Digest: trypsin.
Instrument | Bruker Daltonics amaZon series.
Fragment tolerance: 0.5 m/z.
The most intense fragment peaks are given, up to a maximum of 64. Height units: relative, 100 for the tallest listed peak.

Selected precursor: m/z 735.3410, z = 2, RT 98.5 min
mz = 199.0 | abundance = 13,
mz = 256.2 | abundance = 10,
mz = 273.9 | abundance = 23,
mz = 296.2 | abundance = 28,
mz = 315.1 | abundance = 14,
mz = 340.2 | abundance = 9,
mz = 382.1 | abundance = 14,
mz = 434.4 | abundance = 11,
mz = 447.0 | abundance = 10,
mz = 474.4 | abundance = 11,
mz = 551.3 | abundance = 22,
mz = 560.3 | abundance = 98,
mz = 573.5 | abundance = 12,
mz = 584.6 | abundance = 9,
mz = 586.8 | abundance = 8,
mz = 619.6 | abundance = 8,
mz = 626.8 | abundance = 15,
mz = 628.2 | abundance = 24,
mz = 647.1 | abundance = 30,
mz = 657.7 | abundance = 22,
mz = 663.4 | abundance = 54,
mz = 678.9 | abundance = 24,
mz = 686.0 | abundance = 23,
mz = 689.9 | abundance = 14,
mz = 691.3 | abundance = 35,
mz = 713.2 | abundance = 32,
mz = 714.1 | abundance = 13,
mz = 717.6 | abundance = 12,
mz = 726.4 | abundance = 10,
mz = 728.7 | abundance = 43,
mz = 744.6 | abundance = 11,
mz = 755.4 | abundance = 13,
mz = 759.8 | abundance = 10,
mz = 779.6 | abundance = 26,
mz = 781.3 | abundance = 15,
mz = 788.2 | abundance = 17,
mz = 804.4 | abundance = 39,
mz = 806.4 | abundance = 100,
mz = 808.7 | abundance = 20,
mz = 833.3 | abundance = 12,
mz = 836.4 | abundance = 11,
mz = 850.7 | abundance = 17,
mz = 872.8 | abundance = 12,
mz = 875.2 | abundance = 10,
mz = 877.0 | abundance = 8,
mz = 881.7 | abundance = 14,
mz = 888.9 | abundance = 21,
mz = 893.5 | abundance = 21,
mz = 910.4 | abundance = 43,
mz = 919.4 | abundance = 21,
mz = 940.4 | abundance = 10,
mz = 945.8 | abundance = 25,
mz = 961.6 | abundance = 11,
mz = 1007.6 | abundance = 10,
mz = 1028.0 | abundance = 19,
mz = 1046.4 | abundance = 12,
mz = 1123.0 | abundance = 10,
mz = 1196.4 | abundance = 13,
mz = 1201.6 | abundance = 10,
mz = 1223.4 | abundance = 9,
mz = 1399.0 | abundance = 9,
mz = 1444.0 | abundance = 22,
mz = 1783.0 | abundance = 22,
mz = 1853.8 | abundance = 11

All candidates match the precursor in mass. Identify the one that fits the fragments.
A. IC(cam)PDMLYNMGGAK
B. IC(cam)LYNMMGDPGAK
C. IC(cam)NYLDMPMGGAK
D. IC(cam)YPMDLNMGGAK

Answer: C (IC(cam)NYLDMPMGGAK). b and y ions matched: 5 for A, 4 for B, 11 for C and 6 for D.

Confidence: 0.99
Assignments: 560.3 = y6, 691.3 = y7, 806.4 = y8, 919.4 = y9, 1196.4 = y11, 678.9 = y12(2+), 551.3 = b4, 910.4 = b7, 256.2 = b2-H2O, 726.4 = precursor-H2O(2+)